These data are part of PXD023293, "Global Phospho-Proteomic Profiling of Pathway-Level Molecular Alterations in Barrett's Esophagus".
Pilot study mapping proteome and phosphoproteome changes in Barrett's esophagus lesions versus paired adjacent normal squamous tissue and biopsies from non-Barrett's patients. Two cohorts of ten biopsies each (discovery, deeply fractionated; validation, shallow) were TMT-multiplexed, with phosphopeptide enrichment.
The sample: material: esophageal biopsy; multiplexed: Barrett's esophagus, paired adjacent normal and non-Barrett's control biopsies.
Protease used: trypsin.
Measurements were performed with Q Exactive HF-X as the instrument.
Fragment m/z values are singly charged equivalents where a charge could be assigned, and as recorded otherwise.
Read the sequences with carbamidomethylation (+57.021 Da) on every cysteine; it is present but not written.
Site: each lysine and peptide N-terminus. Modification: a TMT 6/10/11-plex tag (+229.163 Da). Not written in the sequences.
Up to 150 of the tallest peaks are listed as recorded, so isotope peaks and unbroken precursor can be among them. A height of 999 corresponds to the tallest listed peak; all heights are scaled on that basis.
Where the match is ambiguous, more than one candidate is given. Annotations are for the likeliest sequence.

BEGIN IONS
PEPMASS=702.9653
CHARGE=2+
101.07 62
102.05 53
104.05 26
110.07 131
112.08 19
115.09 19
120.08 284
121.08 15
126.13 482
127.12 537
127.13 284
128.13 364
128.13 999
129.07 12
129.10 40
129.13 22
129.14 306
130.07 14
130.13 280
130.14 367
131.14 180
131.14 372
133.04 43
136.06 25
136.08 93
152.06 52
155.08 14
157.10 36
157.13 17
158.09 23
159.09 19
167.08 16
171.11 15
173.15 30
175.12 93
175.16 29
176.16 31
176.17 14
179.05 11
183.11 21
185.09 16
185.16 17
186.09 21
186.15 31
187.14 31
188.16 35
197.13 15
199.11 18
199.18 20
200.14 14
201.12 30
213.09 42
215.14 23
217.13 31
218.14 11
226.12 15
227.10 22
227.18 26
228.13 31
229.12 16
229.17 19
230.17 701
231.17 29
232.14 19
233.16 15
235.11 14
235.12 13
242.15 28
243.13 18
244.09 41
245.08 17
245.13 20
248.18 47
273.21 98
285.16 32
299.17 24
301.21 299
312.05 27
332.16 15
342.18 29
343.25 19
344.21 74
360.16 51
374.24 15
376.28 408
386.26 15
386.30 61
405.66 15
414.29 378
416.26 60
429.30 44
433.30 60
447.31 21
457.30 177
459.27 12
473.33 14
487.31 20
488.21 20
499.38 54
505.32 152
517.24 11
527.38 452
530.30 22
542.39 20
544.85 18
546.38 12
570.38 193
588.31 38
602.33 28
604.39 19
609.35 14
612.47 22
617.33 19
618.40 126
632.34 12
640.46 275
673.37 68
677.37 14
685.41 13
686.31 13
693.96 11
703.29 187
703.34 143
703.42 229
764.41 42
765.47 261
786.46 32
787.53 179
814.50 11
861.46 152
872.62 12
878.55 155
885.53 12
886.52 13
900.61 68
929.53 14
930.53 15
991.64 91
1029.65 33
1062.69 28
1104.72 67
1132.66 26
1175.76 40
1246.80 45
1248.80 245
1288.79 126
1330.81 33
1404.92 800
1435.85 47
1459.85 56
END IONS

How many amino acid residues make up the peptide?
It contains 8 residues.

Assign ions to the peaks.
102.05 = imm(E), 120.08 = imm(F), 121.08 = imm(F) iso1, 126.13 = reporter, 127.12 = reporter, 127.13 = reporter, 128.13 = reporter, 128.13 = reporter, 129.13 = reporter, 129.14 = reporter, 130.13 = reporter, 130.14 = reporter, 131.14 = reporter, 131.14 = reporter, 199.18 = internal LL-CO, 215.14 = internal LE-CO, 227.18 = internal LL, 230.17 = intact tag, 231.17 = intact tag iso1, 243.13 = internal LE, 273.21 = a1, 301.21 = b1, 374.24 = internal LIF, 376.28 = y1, 386.30 = a2, 414.29 = b2, 487.31 = y2-H2O, 499.38 = a3, 505.32 = y2, 527.38 = b3, 612.47 = a4, 618.40 = y3, 640.46 = b4, 693.96 = precursor-H2O++, 765.47 = y4, 787.53 = b5, 872.62 = a6, 878.55 = y5, 900.61 = b6, 991.64 = y6, 1029.65 = b7, 1104.72 = y7, 1404.92 = precursor

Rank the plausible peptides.
ALLIFLEK (confidence 99%)

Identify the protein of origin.
Chaperone Ric-8A (RIC8A, Q9NPQ8), residues 312 to 319.